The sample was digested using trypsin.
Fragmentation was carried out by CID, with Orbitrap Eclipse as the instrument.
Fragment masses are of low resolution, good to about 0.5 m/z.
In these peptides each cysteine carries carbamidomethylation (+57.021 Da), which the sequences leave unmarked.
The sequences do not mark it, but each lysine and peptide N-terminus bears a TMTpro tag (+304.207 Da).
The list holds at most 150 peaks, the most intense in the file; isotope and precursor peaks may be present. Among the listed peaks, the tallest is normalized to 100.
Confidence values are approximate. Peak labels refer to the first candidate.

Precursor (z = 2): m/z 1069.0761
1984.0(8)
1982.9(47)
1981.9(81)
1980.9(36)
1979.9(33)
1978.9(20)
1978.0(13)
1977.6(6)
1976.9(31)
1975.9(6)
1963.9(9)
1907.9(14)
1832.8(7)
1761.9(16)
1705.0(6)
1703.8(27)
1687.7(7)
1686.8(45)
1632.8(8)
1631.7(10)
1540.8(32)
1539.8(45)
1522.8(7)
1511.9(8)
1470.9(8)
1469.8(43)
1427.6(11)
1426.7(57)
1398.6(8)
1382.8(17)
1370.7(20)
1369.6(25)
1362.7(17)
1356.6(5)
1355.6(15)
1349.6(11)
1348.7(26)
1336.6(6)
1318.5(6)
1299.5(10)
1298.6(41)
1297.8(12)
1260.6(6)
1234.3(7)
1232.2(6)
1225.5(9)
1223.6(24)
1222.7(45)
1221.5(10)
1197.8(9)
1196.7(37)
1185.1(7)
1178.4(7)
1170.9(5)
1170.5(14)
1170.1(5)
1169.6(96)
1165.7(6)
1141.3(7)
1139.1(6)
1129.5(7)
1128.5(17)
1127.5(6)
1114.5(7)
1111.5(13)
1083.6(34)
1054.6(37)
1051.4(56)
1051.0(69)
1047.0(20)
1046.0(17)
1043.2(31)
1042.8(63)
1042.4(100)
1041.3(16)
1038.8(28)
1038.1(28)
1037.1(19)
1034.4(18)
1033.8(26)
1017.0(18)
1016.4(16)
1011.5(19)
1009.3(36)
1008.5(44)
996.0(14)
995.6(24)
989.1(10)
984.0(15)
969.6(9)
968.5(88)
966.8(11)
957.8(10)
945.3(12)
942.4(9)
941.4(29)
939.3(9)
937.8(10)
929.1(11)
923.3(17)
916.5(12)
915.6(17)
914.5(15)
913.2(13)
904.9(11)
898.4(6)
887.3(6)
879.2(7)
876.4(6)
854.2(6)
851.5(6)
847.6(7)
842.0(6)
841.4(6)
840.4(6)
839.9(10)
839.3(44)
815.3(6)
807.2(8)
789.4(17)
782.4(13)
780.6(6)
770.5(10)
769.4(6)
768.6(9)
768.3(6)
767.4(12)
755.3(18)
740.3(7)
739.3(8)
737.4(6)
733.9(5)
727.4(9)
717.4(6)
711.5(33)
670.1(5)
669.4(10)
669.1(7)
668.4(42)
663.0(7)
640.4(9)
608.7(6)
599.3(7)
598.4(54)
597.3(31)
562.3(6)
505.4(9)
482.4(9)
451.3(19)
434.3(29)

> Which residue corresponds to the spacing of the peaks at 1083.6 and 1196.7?
The spacing comes out at 113.1. That corresponds to leucine or isoleucine (L/I), residue mass 113.1.

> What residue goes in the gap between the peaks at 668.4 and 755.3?
Gap: 86.9 | Match: serine (S) | Residue mass: 87.0

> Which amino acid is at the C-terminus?
Lysine, written K.

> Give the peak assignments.
451.3 = y1; 598.4 = y2; 711.5 = y3; 782.4 = y4; 839.3 = y5; 968.5 = y6; 1083.6 = y7; 1196.7 = y8; 1382.8 = y9; 1469.8 = y10; 1703.8 = y12; 597.3 = b2; 668.4 = b3; 755.3 = b4; 941.4 = b5; 1054.6 = b6; 1169.6 = b7; 1298.6 = b8; 1355.6 = b9; 1426.7 = b10; 1539.8 = b11; 1686.8 = b12; 737.4 = b4-H2O; 640.4 = a3; 727.4 = a4; 1511.9 = a11; 434.3 = b1 or y1-NH3; 599.3 = y2 iso1; 942.4 = b5 iso1; 969.6 = y6 iso1; 1197.8 = y8 iso1; 1299.5 = b8 iso1; 1356.6 = b9 iso1; 1427.6 = b10 iso1; 1470.9 = y10 iso1; 1687.7 = b12 iso1; 1705.0 = y12 iso1

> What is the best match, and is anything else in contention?
EYASWLDEGALFK, probability 0.99

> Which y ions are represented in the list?
y1, y2, y3, y4, y5, y6, y7, y8, y9, y10 and y12.